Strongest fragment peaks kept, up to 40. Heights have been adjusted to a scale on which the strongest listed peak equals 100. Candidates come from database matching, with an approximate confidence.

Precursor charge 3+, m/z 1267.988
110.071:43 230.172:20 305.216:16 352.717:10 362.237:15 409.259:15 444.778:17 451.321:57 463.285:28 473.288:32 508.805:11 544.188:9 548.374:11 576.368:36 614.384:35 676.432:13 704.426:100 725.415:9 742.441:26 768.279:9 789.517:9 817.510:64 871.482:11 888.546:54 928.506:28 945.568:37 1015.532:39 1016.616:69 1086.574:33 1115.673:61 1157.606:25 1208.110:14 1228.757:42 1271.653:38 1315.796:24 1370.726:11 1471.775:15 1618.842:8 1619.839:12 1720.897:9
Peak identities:
* 110.071 = imm. H
* 305.216 = cleaved tag
* 362.237 = b1
* 451.321 = y1
* 463.285 = b2
* 544.188 = internal-PSDED
* 548.374 = a3
* 576.368 = b3
* 614.384 = y2
* 676.432 = a4
* 704.426 = b4
* 725.415 = y3-NH3
* 742.441 = y3
* 789.517 = a5
* 817.510 = b5
* 871.482 = y4
* 888.546 = b6
* 928.506 = y5
* 945.568 = b7
* 1015.532 = y6
* 1016.616 = b8
* 1086.574 = y7
* 1115.673 = b9
* 1157.606 = y8
* 1208.110 = b21-NH3^2
* 1228.757 = b10
* 1271.653 = y9
* 1315.796 = b11
* 1370.726 = y10
* 1471.775 = y11
* 1618.842 = y12
* 1619.839 = y12 iso1
Leading candidate: [TMTpro]-GTLQLAGAVISPSDEDSHTFTVNAASGEQYK[TMTpro]
Conf.: firm, 99%
Competing matches: -
Monoisotopic mass: 3800.9354 Da
Backbone bonds with an ion: 23 of 30
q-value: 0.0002
From protein: Oxysterol-binding protein-related protein 11 (OSBPL11, Q9BXB4)
Protein's organism: Homo sapiens
Observed mass: 3800.942 Da
Stretches of unproven order: P12-T19

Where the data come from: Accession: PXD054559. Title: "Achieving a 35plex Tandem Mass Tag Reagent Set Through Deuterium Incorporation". This sample is of Homo sapiens origin. Sample details: material: cells. The sample was digested using trypsin. Note that fragmentation was by HCD.